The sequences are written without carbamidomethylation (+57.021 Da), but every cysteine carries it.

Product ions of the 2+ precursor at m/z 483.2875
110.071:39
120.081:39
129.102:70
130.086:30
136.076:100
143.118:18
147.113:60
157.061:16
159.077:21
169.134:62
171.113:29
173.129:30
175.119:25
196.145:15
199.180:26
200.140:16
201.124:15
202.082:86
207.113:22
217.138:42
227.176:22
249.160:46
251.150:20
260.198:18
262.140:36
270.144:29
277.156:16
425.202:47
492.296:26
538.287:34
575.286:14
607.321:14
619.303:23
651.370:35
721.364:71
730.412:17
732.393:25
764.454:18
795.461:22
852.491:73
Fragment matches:
y1-H2O	129.102
y1-NH3	130.086
imm(Y)	136.076
a2	143.118
y1	147.113
b2	171.113
a3	200.140
y2	260.198
b6-H2O	575.286
y7	795.461
y8	852.491
ID: LGGTTYIIK
Estimated confidence: 0.99
Alternatives: none in contention
Molecular formula: C45H76N10O13
Theoretical neutral mass: 964.5593 Da
Share of listed intensity explained: 33%
Bond coverage: 4 of 8
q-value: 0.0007
Precursor neutral mass: 964.560 Da
Residues whose order the peaks leave open: G3-I7

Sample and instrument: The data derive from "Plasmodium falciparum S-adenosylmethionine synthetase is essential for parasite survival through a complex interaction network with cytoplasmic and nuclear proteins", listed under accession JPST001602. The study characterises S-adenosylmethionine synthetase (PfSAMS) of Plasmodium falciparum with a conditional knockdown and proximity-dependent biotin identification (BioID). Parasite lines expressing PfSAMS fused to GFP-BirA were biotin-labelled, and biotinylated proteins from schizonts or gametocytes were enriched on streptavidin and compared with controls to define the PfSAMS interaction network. Experimental condition: organism: Plasmodium falciparum; strain: NF54; extract: streptavidin pull-down of biotinylated proteins; method: nanoLC-MS/MS Orbitrap Exploris 480 DDA positive mode. Proteins were proteolysed with trypsin. Fragmentation by HCD.